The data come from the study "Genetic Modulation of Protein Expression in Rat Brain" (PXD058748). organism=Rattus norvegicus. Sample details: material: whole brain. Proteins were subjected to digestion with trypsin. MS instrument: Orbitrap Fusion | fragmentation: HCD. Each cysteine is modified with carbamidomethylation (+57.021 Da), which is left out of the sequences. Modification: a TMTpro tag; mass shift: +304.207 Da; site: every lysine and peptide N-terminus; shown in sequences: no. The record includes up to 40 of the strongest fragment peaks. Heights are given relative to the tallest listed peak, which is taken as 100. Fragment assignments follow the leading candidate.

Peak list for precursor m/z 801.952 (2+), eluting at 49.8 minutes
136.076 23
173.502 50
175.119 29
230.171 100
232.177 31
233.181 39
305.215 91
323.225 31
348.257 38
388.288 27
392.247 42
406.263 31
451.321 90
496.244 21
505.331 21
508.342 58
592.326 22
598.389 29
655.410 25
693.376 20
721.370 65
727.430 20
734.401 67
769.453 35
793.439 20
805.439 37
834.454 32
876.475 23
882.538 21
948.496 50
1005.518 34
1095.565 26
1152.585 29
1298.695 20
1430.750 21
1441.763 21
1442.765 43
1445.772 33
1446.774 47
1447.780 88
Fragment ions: y1 +K = 451.321; y2 +G = 508.342; y3 +F = 655.410; y4 +N = 769.453; y5 +I = 882.538; b1 +T = 406.263; b3 +GE = 592.326; b4 +E = 721.370; b5 +I = 834.454; b6 +N = 948.496; b7 +F = 1095.565; b8 +G = 1152.585; a4 = 693.376; precursor-NH3++ = 793.439; intact tag = 305.215
Proposed sequence: TGEEINFGK
Match confidence: 0.99
Close rivals: none close
Mods: only the fixed ones
Chemical formula: C59[13C]14H117N13[15N]4O22
Calculated monoisotopic mass: 1601.8910 Da
Matched intensity: 40%
Bond coverage: 7 of 8
Protein's organism: Rattus norvegicus
Measured neutral mass: 1601.889 Da
Stretches of unproven order: G2-E3